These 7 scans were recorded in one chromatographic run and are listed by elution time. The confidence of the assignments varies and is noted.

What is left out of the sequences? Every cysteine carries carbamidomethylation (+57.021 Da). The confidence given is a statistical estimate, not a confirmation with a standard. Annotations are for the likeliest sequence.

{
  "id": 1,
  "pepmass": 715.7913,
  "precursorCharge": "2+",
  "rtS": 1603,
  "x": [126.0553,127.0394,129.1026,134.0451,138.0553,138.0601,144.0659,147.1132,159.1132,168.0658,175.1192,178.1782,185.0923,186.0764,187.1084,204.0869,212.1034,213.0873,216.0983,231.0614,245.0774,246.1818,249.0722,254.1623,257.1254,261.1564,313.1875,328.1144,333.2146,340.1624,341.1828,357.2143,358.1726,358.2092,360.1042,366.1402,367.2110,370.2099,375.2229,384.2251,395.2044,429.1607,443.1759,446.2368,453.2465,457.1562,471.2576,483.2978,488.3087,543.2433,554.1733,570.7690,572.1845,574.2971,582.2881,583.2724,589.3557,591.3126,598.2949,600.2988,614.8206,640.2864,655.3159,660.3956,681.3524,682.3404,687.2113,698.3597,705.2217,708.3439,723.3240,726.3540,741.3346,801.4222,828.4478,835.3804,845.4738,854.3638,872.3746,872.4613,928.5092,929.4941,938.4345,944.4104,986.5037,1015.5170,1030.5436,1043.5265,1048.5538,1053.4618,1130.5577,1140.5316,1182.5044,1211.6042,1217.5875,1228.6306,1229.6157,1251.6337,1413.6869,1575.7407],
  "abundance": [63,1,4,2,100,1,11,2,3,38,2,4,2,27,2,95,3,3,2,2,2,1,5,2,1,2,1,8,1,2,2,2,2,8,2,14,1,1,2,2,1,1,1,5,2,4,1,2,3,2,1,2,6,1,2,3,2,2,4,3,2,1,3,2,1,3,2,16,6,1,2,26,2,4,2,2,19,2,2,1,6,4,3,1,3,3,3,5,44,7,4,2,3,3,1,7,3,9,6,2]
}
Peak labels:
134.05 → y1
249.07 → y2
705.22 → y6
254.16 → b2
598.29 → b6
655.32 → b7
726.35 → b8
938.43 → b10
1053.46 → b11
1182.50 → b12
231.06 → y2-H2O
360.10 → y3-H2O
687.21 → y6-H2O
708.34 → b8-H2O
698.36 → a8
Candidate: RPGATDGAPDDEDD
Estimated probability: 0.90
Also possible: nothing close
Molecular formula: C55H83N17O28

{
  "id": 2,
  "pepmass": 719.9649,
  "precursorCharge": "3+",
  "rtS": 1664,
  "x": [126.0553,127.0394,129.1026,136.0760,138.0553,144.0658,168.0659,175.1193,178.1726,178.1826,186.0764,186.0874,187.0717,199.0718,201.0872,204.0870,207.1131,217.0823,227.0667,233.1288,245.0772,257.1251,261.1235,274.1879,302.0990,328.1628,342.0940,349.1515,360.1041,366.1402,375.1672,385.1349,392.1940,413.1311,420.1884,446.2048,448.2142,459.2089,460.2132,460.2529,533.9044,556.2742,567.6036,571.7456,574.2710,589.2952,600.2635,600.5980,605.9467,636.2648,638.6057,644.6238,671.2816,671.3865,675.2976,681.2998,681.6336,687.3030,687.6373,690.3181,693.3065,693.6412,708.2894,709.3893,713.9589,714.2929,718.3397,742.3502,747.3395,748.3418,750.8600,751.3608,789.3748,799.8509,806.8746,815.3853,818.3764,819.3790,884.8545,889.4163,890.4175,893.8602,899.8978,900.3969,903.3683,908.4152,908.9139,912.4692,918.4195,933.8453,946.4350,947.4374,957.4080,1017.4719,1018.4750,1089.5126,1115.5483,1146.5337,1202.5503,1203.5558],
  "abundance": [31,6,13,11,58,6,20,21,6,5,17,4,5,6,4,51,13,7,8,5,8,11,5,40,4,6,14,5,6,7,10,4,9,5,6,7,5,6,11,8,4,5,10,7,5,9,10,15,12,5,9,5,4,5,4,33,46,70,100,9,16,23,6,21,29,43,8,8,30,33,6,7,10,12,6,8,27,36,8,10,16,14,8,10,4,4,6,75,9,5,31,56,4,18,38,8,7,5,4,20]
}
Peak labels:
175.12 → y1
274.19 → y2
460.25 → y4
589.30 → y5
718.34 → y6
789.37 → y7
918.42 → y8
799.85 → y14++
899.90 → y16++
600.26 → y16+++
957.41 → y17++
638.61 → y17+++
245.08 → b2
360.10 → b3
750.86 → y14-H3PO4++
815.39 → y15-H3PO4++
908.42 → y17-H3PO4++
227.07 → b2-H2O
342.09 → b3-H2O
413.13 → b4-H2O
571.75 → b11-H3PO4++
636.26 → b12-H3PO4++
893.86 → b17-H3PO4++
933.85 → b17-H2O++
217.08 → a2
687.30 → precursor-H3PO4+++
713.96 → precursor-H2O+++
714.29 → precursor-NH3+++
302.10 → int(DDA)
600.60 → y16+++ M+1
687.64 → precursor-H3PO4+++ M+1
751.36 → y14-H3PO4++ M+1
900.40 → y16++ M+1
908.91 → y17-H3PO4++ M+1
Candidate: EDDAES(+79.97)GGRRSEAEEGEVR
Estimated probability: 0.50
Also possible: EDDAESGGRRS(+79.97)EAEEGEVR [0.45]
Positional isomers that this scan does not fully resolve.

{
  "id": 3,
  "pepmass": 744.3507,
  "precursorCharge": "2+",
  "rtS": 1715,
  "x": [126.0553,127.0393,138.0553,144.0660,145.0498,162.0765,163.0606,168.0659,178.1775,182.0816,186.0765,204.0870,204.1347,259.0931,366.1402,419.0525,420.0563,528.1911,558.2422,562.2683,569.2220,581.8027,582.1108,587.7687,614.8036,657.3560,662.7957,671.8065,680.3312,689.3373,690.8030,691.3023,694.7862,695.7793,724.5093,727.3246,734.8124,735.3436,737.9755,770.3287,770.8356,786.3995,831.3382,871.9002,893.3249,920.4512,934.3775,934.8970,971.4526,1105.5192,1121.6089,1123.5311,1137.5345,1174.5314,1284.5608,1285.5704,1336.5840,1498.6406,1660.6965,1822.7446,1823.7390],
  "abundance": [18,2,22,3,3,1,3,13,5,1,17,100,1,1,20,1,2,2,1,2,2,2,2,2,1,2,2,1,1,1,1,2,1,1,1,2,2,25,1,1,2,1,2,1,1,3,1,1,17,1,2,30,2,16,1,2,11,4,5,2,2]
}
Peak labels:
204.13 → y2
657.36 → y6
786.40 → y7
831.34 → b7
1284.56 → b11
735.34 → precursor-H2O++
Candidate: EGEEEKEPENLGK
Estimated probability: 0.25
Also possible: other [0.75]

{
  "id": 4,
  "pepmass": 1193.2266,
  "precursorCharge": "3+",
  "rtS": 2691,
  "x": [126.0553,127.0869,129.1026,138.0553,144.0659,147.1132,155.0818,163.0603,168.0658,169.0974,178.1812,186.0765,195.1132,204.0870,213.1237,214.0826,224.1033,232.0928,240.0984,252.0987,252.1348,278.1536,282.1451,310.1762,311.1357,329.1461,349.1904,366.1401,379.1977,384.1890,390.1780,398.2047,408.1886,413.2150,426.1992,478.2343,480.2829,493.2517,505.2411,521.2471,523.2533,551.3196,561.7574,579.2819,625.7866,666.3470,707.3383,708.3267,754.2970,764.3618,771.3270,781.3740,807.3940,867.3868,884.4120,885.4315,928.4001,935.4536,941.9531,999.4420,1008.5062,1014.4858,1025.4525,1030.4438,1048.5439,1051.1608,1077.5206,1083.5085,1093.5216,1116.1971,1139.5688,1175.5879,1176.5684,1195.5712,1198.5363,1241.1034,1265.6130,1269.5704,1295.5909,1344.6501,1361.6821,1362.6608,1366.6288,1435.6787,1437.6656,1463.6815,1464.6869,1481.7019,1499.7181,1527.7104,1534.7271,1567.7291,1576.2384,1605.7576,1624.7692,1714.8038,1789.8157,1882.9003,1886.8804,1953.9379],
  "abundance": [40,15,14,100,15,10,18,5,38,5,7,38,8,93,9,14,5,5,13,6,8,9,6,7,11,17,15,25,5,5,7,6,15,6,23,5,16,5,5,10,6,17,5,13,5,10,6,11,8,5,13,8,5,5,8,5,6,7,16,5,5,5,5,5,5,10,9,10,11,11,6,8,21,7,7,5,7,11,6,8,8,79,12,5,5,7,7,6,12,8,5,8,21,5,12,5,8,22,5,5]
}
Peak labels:
147.11 → y1
278.15 → y2
349.19 → y3
478.23 → y4
579.28 → y5
708.33 → y6
807.39 → y7
935.45 → y9
1093.52 → y11
1265.61 → y13
1362.66 → y14
1499.72 → y15
1714.80 → y17
1882.90 → y19
941.95 → y19++
1953.94 → y20
1435.68 → y32++
1527.71 → y34++
1576.24 → y35++
1624.77 → y36++
232.09 → b3
329.15 → b4
426.20 → b5
523.25 → b6
707.34 → b8
764.36 → b9
129.10 → y1-H2O
1176.57 → y12-H2O
1344.65 → y14-H2O
1481.70 → y15-H2O
1567.73 → y35-NH3++
214.08 → b3-H2O
311.14 → b4-H2O
408.19 → b5-H2O
505.24 → b6-H2O
398.20 → a5
252.13 → int(GPP)
282.15 → int(PPS)
379.20 → int(PPPS)
384.19 → int(PASQ)
521.25 → int(PASQH)
Candidate: SSGPPPPSGSSGSEAAAGAAAPASQHPATGTGAVQ(+0.98)TEAMK selected as M+1
Estimated probability: 0.90
Also possible: nothing close
Molecular formula: C147H234N44O58S

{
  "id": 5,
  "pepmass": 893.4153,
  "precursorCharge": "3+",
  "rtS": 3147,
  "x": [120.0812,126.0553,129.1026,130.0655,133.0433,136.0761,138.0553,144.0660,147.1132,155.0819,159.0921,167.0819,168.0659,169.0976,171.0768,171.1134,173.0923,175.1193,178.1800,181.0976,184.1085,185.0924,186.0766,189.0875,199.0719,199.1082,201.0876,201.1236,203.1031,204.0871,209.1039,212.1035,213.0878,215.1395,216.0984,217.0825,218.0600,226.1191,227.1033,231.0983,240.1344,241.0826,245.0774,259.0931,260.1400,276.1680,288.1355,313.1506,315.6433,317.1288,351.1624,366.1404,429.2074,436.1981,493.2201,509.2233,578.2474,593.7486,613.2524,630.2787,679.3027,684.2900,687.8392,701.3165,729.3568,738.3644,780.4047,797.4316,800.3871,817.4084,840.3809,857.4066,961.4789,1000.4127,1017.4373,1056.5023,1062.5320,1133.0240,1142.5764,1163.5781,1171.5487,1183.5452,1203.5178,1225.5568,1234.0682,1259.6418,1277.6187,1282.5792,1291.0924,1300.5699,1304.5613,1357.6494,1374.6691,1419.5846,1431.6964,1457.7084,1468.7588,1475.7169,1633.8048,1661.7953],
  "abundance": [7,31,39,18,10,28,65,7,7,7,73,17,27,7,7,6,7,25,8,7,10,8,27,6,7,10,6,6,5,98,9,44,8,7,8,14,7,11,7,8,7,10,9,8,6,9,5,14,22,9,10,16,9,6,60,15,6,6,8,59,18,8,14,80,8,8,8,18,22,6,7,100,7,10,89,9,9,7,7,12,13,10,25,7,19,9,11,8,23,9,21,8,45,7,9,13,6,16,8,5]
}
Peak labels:
175.12 → y1
276.17 → y2
436.20 → y3
493.22 → y4
630.28 → y5
315.64 → y5++
701.32 → y6
351.16 → y6++
800.39 → y7
857.41 → y8
429.21 → y8++
1017.44 → y9
509.22 → y9++
1203.52 → y10
1304.56 → y11
1419.58 → y12
1133.02 → y19++
1183.55 → y20++
1234.07 → y21++
1291.09 → y22++
212.10 → b2
313.15 → b3
797.43 → b7
1259.64 → b11
1374.67 → b12
687.84 → b12++
1475.72 → b13
738.36 → b13++
1661.80 → b14
613.25 → y5-NH3
684.29 → y6-NH3
840.38 → y8-NH3
1000.41 → y9-NH3
593.75 → y10-NH3++
1225.56 → y21-NH3++
1282.58 → y22-NH3++
780.40 → b7-NH3
1357.65 → b12-NH3
1457.71 → b13-H2O
729.36 → b13-H2O++
184.11 → a2
1633.80 → a14
171.11 → int(VA)
181.10 → int(PT-H2O)
185.09 → int(TT-H2O)
189.09 → int(DT-CO)
199.07 → int(DT-H2O)
199.11 → int(PT)
203.10 → int(TT)
209.10 → int(AH)
216.10 → int(NT)
217.08 → int(DT)
218.06 → int(CG)
260.14 → int(TW-CO)
288.14 → int(TW)
317.13 → int(CGV)
578.25 → int(PTTYD)
133.04 → immonium C(cam)
136.08 → immonium Y
159.09 → immonium W
Candidate: PNTTNLRPTTYDTWCGVAHGCTR
Estimated probability: 0.99
Also possible: nothing close
Molecular formula: C112H172N36O37S2

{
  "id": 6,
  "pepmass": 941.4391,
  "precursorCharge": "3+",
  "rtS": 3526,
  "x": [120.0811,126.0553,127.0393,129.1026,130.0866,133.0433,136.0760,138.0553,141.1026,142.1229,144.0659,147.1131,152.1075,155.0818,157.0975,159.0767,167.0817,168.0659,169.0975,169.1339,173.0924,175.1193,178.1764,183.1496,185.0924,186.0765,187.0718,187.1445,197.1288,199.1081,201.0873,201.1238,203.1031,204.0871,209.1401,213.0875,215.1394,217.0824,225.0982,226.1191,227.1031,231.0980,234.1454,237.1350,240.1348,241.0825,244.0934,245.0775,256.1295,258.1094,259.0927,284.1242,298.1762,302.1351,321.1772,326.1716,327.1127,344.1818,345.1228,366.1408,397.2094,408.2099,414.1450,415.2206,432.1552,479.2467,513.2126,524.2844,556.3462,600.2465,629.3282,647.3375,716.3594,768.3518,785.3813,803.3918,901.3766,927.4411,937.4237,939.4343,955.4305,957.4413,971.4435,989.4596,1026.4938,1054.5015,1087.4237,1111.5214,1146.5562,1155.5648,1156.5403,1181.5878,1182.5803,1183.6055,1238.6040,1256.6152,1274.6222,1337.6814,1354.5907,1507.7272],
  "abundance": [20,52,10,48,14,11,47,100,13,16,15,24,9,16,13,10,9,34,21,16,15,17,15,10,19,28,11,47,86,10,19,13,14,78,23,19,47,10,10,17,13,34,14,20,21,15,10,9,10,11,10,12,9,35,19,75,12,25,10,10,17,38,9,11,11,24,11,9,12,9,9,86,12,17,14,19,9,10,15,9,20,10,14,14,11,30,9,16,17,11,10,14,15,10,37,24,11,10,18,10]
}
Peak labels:
147.11 → y1
234.15 → y2
321.18 → y3
408.21 → y4
479.25 → y5
647.34 → y7
1087.42 → y11
1354.59 → y14
939.43 → y19++
215.14 → b2
344.18 → b3
415.22 → b4
129.10 → y1-H2O
130.09 → y1-NH3
629.33 → y7-H2O
716.36 → y8-H3PO4
803.39 → y9-H3PO4
989.46 → y11-H3PO4
1256.62 → y14-H3PO4
1155.56 → y24-H3PO4++
197.13 → b2-H2O
326.17 → b3-H2O
397.21 → b4-H2O
1507.73 → b15-H2O
187.14 → a2
240.13 → int(PAA)
256.13 → int(APS)
284.12 → int(TEA-H2O)
302.14 → int(TEA)
327.11 → int(PSC-H2O)
345.12 → int(PSC)
432.16 → int(PSCS)
133.04 → immonium C(cam)
Candidate: LTEAPSCSVSISHVGPIADSS(+79.97)PAASSSK
Estimated probability: 0.90
Also possible: LTEAPSCSVSISHVGPIADS(+79.97)SPAASSSK [0.10]
Positional isomers that this scan does not fully resolve.
Molecular formula: C114H189N32O47PS

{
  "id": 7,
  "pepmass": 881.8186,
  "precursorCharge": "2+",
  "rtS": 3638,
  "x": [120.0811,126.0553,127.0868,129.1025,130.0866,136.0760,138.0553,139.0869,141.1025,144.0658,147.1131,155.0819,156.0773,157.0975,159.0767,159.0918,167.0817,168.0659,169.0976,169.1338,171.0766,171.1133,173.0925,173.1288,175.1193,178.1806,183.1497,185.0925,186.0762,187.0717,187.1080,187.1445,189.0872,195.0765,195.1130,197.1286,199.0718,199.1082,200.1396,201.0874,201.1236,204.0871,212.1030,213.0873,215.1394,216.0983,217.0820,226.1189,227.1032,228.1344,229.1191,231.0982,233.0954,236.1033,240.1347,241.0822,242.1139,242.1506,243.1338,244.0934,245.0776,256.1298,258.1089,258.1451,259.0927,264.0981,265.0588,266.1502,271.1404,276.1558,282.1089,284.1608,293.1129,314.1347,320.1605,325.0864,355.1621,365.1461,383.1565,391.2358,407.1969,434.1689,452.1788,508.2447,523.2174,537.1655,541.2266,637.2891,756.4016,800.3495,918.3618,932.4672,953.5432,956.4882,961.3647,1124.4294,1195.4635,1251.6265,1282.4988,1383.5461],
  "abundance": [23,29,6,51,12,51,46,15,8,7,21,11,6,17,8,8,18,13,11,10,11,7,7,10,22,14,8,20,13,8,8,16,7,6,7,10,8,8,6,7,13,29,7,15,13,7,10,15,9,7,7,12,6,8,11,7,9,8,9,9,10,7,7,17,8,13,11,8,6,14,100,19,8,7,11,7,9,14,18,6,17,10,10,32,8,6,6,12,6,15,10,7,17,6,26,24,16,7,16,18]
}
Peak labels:
147.11 → y1
276.16 → y2
407.20 → y3
508.24 → y4
637.29 → y5
800.35 → y6
265.06 → b2
129.10 → y1-H2O
130.09 → y1-NH3
258.15 → y2-H2O
167.08 → b2-H3PO4
282.11 → b3-H3PO4
383.16 → b4-H3PO4
541.23 → b6-H3PO4
314.13 → int(PDT)
136.08 → immonium Y
Candidate: S(+79.97)PDTSAYCYETMEK selected as M+1
Estimated probability: 0.60
Also possible: SPDTS(+79.97)AYCYETMEK selected as M+1 [0.20]; SPDT(+79.97)SAYCYETMEK selected as M+1 [0.05]
Positional isomers that this scan does not fully resolve.

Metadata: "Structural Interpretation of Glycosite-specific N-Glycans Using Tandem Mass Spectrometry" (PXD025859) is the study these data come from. Proteins reduced (DTT), alkylated (iodoacetamide), trypsin digested twice, desalted on C18/HLB; intact glycopeptides enriched by Oasis MAX and/or ZIC-HILIC in different orders; some treated with exoglycosidases; LC-MS/MS on Orbitrap Fusion Lumos with stepped collision energy. Conditions of this sample: organism: Mus musculus; material: brain; treatment: sialidase. The digest was prepared with trypsin. Spectra were acquired by HCD fragmentation; the instrument was Orbitrap Fusion Lumos.